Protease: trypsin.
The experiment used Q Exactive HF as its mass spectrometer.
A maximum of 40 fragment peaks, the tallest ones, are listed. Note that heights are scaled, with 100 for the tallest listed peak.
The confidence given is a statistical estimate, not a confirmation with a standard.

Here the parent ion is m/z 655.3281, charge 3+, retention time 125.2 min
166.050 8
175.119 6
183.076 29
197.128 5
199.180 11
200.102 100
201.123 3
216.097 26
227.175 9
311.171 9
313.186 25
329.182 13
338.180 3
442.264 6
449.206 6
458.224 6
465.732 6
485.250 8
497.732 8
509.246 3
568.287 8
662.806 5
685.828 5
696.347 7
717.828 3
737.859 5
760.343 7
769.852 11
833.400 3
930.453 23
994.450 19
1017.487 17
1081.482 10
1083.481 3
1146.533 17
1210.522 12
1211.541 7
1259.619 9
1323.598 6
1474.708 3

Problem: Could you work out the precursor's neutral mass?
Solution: It is 1962.962 Da, since (m/z − 1.00728) × 3 gives that value.

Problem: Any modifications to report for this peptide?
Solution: Yes. To be listed: oxidation on M13.

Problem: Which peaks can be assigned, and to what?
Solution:
175.12 y1
338.18 y2
485.25 y3
760.34 y5
449.21 y6^2+
994.45 y7
497.73 y7^2+
1081.48 y8
1210.52 y9
1323.60 y10
769.85 y12^2+
200.10 b2
313.19 b3
568.29 y4-CH4SO
696.35 y5-CH4SO
833.40 y6-CH4SO
930.45 y7-CH4SO
465.73 y7-CH4SO^2+
1017.49 y8-CH4SO
1146.53 y9-CH4SO
1259.62 y10-CH4SO
717.83 y11-NH3^2+
1474.71 y12-CH4SO
737.86 y12-CH4SO^2+
183.08 b2-NH3
199.18 int(II-CO)
201.12 int(IS)
216.10 int(SQ)
227.18 int(II)
311.17 int(ISQ-H2O)
329.18 int(ISQ)
442.26 int(QIIS)
458.22 int(SQLE)

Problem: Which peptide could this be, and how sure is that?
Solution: AQIISQLESPHQM[Oxidation]FYR (confidence 0.99)

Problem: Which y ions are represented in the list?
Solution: y1, y2, y3, y5, y6, y7, y8, y9, y10 and y12.

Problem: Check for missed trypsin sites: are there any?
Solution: No.

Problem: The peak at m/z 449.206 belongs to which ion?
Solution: m/z: 449.206 | Ion: y6^2+ | Description: the last 6 residues (HQMFYR), charge 2+

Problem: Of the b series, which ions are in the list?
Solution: b2 and b3.